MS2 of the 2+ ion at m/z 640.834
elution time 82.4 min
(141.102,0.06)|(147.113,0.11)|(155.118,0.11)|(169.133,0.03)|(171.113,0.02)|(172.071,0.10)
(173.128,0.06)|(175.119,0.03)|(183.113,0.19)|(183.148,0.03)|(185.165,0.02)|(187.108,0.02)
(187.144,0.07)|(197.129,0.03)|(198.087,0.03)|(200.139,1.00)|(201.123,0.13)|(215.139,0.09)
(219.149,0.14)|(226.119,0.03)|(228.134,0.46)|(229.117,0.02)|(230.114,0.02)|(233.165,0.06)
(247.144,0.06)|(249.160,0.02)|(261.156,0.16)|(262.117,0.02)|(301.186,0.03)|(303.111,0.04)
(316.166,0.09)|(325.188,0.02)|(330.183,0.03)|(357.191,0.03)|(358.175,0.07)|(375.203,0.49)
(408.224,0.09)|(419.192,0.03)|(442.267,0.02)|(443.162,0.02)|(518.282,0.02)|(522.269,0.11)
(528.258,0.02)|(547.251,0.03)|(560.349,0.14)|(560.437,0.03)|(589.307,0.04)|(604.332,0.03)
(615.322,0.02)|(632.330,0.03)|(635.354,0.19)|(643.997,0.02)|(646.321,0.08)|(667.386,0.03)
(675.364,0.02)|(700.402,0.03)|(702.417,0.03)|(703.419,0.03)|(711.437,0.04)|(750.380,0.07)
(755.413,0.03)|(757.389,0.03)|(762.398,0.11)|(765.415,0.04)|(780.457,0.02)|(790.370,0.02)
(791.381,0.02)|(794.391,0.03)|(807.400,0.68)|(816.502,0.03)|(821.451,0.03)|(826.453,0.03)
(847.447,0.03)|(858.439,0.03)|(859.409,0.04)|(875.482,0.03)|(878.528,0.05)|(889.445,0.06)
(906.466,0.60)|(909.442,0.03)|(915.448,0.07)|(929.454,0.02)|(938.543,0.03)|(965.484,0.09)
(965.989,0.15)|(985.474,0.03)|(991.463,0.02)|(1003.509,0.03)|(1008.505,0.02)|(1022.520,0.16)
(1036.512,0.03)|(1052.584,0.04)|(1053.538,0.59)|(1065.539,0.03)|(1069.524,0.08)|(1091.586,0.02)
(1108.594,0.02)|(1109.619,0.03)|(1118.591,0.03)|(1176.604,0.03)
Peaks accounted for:
m/z 147.113: y1+
m/z 261.156: y2+
m/z 408.224: y3+
m/z 522.269: y4+
m/z 635.354: y5+
m/z 750.380: y6+
m/z 807.400: y7+
m/z 906.466: y8+
m/z 1053.538: y9+
m/z 228.134: b2+
m/z 375.203: b3+
m/z 646.321: b6+
m/z 790.370: y7-NH3+
m/z 889.445: y8-NH3+
m/z 1036.512: y9-NH3+
m/z 357.191: b3-H2O+
m/z 358.175: b3-NH3+
m/z 200.139: a2+
m/z 201.123: int(N(+0.98)L-CO)
m/z 219.149: int(FV-CO)
m/z 229.117: int(N(+0.98)L)
m/z 247.144: int(FV)
m/z 262.117: int(NF)
m/z 419.192: int(FVGN(+0.98))
Peptide matches:
1. NLFVGN(+0.98)LNFNK (99%)
Mods: deamidation on N6; Molecular formula: C59H89N15O17; Calculated monoisotopic mass: 1279.6561 Da; Explained intensity: 62%; Bonds covered: 9 of 10; Protein match: Nucleolin (NCL, P19338); Position in protein: 308-318; Taxon: Homo sapiens; Stretches of unproven order: N1-L2

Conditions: Sample origin: Homo sapiens. Recorded for this sample: strain: NB4; material: cells; medium: RPMI-1640; method: label-free nanoLC-MS/MS, Q Exactive, Top10 HCD. These are HCD spectra.